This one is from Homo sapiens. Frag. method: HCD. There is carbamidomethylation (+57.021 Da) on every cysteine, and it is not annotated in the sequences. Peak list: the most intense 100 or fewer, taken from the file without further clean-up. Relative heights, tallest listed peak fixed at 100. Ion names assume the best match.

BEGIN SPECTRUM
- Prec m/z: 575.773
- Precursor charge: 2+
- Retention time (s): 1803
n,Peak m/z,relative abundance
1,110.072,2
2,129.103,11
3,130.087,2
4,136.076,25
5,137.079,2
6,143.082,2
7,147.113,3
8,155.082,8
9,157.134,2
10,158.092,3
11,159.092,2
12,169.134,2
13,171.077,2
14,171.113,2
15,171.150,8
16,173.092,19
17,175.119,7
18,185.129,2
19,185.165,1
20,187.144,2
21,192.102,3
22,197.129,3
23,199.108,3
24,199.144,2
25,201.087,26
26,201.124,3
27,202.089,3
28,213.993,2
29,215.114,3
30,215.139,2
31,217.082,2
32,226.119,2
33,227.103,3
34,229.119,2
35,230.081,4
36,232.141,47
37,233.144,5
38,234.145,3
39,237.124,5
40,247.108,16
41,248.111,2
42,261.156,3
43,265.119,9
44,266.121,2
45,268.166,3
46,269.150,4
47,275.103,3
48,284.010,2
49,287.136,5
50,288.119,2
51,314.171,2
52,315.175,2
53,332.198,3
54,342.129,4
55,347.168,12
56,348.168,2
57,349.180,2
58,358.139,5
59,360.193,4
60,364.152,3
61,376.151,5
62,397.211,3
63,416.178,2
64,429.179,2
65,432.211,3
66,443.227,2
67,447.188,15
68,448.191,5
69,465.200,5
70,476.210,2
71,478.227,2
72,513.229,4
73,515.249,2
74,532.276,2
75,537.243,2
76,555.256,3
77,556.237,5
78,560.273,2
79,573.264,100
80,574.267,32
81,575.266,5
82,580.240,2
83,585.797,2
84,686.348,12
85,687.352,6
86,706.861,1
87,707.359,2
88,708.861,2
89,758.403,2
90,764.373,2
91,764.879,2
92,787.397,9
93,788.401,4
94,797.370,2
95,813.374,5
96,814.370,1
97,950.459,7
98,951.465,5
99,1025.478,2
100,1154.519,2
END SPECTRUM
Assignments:
y1	175.119
y2	232.141
y3	347.168
y4	476.210
y5	573.264
y5^2	287.136
y6	686.348
y7	787.397
y8	950.459
b2	201.087
b3	364.152
b4	465.200
y1-17	158.092
y2-17	215.114
y5-18	555.256
y5-17	556.237
b4-18	447.188
b5-18	560.273
a2	173.092
internal TI-28	187.144
internal TI-18	197.129
internal PE-28	199.108
internal TI	215.139
internal PE	227.103
internal YT-28	237.124
internal YT-18	247.108
internal YT	265.119
internal PED	342.129
imm(Y)	136.076
imm(Y)+i	137.079
b2+i	202.089
y2+i	233.144
internal YT-18+i	248.111
internal YT+i	266.121
y3+i	348.168
b4-18+i	448.191
y5+i	574.267
y5+2i	575.266
y6+i	687.352
y7+i	788.401
y8+i	951.465
Peptide: AEYTIPEDGR
Reliability: 99%
Modified residues: none; Matched intensity: 73%; Protein: Serine/threonine-protein kinase 40 (STK40, Q8N2I9); Protein positions: 289-298; Order not fixed by the main ion series: A1-E2